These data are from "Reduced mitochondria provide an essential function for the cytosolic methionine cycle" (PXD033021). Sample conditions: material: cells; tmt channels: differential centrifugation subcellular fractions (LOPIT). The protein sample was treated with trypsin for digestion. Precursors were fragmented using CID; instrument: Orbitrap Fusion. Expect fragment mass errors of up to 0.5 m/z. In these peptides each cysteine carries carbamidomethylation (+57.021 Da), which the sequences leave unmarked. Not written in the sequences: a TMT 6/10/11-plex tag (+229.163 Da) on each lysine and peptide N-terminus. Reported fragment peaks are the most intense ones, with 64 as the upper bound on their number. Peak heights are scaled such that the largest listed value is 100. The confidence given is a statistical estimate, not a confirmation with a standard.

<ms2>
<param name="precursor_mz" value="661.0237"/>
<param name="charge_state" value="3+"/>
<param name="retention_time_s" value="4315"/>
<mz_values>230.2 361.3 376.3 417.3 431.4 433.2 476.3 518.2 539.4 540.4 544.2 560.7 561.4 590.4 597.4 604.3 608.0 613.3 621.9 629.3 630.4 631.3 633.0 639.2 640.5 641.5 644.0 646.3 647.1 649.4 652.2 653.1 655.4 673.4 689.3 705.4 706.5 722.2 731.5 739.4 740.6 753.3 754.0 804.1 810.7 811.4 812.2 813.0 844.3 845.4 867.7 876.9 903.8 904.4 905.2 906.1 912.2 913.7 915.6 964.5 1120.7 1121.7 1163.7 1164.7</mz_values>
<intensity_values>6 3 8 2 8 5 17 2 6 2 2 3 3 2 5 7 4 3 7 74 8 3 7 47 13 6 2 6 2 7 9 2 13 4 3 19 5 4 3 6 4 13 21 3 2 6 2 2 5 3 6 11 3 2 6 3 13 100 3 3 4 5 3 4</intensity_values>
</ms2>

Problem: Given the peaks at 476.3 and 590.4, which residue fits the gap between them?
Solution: The match is asparagine (N): gap 114.1, residue mass 114.0.

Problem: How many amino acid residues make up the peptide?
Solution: 13 residues long.

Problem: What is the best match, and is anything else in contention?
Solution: MDNDRPGVQVTYK (very high)

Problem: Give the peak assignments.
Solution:
- 376.3: y1 +K
- 539.4: y2 +Y
- 640.5: y3 +T
- 739.4: y4 +V
- 1120.7: y8
- 639.2: y9(2+) +R
- 753.3: y11(2+) +ND
- 361.3: b1 +M
- 476.3: b2 +D
- 590.4: b3 +N
- 705.4: b4 +D
- 621.9: b9(2+)
- 655.4: prec-18(3+)
- 540.4: y2 iso1
- 641.5: y3 iso1
- 706.5: b4 iso1
- 740.6: y4 iso1